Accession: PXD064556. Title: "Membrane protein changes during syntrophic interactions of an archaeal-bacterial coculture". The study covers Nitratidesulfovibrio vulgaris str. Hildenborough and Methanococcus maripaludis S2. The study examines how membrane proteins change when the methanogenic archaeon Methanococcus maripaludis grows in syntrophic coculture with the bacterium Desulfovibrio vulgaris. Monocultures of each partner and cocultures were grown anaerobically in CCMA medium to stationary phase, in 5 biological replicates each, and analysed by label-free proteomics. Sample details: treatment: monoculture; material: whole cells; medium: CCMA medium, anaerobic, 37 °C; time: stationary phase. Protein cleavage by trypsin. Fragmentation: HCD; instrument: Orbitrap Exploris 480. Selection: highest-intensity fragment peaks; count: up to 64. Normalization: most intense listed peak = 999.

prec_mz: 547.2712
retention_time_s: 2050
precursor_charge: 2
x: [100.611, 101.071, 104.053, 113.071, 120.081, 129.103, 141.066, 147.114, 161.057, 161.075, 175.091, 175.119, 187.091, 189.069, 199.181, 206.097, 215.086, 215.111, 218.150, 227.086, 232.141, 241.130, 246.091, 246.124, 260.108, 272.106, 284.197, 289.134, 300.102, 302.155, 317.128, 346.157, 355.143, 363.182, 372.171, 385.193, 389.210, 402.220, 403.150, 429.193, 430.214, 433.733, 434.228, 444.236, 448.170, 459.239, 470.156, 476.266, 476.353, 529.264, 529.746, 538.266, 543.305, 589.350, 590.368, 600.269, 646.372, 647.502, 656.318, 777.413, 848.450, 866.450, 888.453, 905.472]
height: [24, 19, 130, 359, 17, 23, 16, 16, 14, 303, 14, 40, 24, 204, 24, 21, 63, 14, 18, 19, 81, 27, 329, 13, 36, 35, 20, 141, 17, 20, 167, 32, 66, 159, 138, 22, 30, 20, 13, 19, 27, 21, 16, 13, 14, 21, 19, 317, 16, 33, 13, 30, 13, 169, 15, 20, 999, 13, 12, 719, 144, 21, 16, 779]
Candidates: {"GMGAMGLLMGR": 0.99}
Calculated monoisotopic mass: 1092.5242 Da
Intensity explained: 79%
Backbone bonds with an ion: 9 of 10
Protein: Glutamyl-tRNA(Gln) amidotransferase subunit E (gatE, Q6LXT2)
Neutral mass: 1092.528 Da
Order not fixed by the main ion series: G1-M2
Labelled peaks: 175.119 -> y1+, 232.141 -> y2+, 363.182 -> y3+, 476.266 -> y4+, 589.350 -> y5+, 646.372 -> y6+, 777.413 -> y7+, 389.210 -> y7++, 848.450 -> y8+, 905.472 -> y9+, 189.069 -> b2+, 246.091 -> b3+, 317.128 -> b4+, 448.170 -> b5+, 215.111 -> y2-NH3+, 346.157 -> y3-NH3+, 459.239 -> y4-NH3+, 888.453 -> y9-NH3+, 600.269 -> b7-H2O+, 161.075 -> a2+, 289.134 -> a4+, 538.266 -> p-H2O++, 260.108 -> int. MGA, 284.197 -> int. GLL, 302.155 -> int. MGL, 104.053 -> immonium M